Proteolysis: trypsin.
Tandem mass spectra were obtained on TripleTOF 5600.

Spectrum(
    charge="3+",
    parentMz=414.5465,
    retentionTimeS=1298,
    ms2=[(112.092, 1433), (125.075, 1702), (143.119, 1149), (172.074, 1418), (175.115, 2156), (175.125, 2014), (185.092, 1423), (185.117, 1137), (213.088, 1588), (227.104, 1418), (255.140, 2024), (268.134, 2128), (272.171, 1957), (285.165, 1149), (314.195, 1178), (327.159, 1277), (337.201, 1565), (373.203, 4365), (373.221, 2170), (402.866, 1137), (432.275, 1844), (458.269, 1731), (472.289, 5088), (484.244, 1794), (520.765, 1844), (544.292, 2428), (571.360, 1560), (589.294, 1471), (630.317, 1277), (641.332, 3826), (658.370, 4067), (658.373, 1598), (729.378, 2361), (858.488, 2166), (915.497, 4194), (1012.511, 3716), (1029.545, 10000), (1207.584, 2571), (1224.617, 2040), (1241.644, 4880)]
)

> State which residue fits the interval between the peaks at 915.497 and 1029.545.
Measured gap 114.048 versus residue mass 114.043: a match to asparagine (N).

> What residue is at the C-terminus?
R (arginine).

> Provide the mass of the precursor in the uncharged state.
The expression (m/z − 1.00728) × 3 evaluates to 1240.618 Da.

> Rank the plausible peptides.
1) DPNGLSPETRR (0.99)

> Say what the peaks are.
y3 = 432.275, y5 = 658.370, y6++ = 373.203, y7 = 858.488, y8 = 915.497, y9 = 1029.545, b2 = 213.088, y2-NH3 = 314.195, y4-NH3 = 544.292, y5-NH3 = 641.332, y9-NH3 = 1012.511, a2 = 185.092, internal-NG = 172.074, internal-PE = 227.104